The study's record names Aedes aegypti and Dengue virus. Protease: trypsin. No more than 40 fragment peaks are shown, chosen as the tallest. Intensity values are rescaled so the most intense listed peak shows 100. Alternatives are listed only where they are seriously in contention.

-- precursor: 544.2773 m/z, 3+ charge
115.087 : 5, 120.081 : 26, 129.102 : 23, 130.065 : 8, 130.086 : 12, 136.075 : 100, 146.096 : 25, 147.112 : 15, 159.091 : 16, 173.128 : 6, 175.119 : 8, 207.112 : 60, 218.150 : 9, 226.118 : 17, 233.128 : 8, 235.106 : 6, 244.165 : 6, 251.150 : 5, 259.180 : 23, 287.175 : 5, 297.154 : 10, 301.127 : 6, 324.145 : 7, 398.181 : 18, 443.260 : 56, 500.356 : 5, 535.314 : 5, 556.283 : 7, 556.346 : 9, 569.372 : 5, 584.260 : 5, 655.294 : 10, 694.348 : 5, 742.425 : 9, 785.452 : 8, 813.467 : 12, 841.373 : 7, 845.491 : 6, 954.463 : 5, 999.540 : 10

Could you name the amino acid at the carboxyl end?
Lysine [K].

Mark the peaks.
y1 +K 147.112, y2 +A 218.150, y4 +PQ 443.260, y5 +L 556.346, y6 +W 742.425, y7 +A 813.467, y8 +W 999.540, b2 +AY 235.106, y1-H2O 129.102, y1-NH3 130.086, a2 207.112, PQ internal 226.118, PQA internal 297.154, YH internal 301.127, HW internal 324.145, PYH internal 398.181, PYHW internal 584.260, PYHWA internal 655.294, PYHWAW internal 841.373, imm(Y) 136.075, imm(W) 159.091

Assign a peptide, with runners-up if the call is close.
#1 AYPYHWAWLPQAK 99%

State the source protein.
Phosphatidylinositol 4-kinase type 2 (AaeL_AAEL004379, Q17CZ9, Aedes aegypti), residues 438 to 450; it is shared, with other genes numbering 2.